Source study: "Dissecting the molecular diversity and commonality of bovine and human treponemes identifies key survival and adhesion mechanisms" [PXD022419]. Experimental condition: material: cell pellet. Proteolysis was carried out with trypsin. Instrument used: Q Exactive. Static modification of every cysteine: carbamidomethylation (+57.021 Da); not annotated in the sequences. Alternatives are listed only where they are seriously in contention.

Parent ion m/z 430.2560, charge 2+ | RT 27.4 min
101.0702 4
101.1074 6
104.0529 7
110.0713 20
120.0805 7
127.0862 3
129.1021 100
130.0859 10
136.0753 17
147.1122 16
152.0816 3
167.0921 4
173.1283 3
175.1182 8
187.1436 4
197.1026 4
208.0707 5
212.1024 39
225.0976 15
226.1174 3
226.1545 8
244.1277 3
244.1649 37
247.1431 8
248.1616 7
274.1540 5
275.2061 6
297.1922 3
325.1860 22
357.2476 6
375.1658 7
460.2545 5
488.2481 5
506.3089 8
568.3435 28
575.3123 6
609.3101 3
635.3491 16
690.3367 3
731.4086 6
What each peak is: 101.1074: a1, 129.1021: y1-H2O, 130.0859: y1-NH3, 136.0753: imm(Y), 147.1122: y1, 226.1545: y2-H2O, 244.1649: y2, 274.1540: b2-H2O, 325.1860: int(PNL), 357.2476: y3, 375.1658: int(YPN), 488.2481: int(YPNL), 568.3435: y5, 731.4086: y6
Shortlist:
1. KYPNLPK 0.99
Chemical formula: C41H66N10O10
Precursor error: +1.3 ppm
Intensity explained: 58%
Bond coverage: 5 of 6
Observed mass: 858.497 Da